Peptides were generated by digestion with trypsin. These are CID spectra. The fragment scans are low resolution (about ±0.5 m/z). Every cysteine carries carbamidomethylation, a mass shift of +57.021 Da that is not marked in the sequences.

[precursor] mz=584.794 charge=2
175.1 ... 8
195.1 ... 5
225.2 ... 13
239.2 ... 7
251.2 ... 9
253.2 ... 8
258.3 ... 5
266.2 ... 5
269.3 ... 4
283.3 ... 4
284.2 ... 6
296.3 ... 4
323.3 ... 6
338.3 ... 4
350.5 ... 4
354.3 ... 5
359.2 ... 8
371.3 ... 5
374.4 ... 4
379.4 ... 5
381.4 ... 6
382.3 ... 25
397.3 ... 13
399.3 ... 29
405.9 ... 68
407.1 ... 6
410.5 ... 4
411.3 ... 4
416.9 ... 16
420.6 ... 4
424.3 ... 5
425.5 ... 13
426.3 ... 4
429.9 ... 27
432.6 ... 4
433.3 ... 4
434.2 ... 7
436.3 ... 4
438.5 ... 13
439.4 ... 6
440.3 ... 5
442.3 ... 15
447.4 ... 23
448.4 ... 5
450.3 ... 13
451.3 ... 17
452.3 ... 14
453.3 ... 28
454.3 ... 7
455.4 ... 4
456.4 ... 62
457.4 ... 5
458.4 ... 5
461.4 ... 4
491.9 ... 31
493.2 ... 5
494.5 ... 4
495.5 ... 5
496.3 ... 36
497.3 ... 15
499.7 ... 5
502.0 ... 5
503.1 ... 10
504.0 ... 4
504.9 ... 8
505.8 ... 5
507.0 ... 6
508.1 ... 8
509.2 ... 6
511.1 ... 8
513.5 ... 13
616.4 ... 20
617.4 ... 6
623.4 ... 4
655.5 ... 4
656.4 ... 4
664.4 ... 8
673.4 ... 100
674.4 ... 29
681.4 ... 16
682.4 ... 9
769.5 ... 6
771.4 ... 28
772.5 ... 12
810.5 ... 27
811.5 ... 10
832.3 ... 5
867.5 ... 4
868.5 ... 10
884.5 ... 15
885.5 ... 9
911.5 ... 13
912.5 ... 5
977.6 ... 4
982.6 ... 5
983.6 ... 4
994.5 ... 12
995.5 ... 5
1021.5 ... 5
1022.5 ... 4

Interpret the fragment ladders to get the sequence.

For precursor m/z 584.794 and charge 2+: neutral mass 1167.573 Da.

y series from the C-terminal end, starting value H2O + H+ (19.018):
y1 175.1: +156.1 = R
y 616.4: +441.3 = residues left unassigned
y 673.4: +57.0 = G
y 810.5: +137.1 = H
y 911.5: +101.0 = T
y 982.6: +71.1 = A
Delta mass, final y ion to intact peptide (MH+): 186.0 = W

From a start of one proton (1.007), the b ions read from the N-terminal end:
b2 258.3: +257.3 = a gap consistent with A + W, or C(+57.02) + P, or E + K/Q, or R + T
b3 359.2: +100.9 = T
b4 496.3: +137.1 = H
b6 681.4: +185.1 = a gap consistent with A + N, or G + K/Q
b 994.5: +313.1 = residues left unassigned
Spacing between the final b ion and MH+ minus water: 156.1 = R

The complement of y 616.4 lies 128.2 from b 681.4: K/Q

Sequence with mass gaps: WATHG(K/Q)[gap 313.1]R.

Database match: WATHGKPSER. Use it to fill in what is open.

313.1 = PSE (calculated 313.127)
Its calculated mass is 1167.579 Da, and the precursor gives 1167.573.

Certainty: 0.99
Peak annotations:
y1+: 175.1
b2+: 258.3
b3+: 359.2
y7++: 405.9
y8-H2O++: 447.4
y8++: 456.4
y9++: 491.9
b4+: 496.3
b4+ isotope: 497.3
y5+: 616.4
y5+ isotope: 617.4
y6-H2O+: 655.5
y6-NH3+: 656.4
b6-NH3+: 664.4
y6+: 673.4
y6+ isotope: 674.4
b6+: 681.4
b6+ isotope: 682.4
y7+: 810.5
y7+ isotope: 811.5
y8+: 911.5
y8+ isotope: 912.5
b9-NH3+: 977.6
y9+: 982.6
y9+ isotope: 983.6
b9+: 994.5
b9+ isotope: 995.5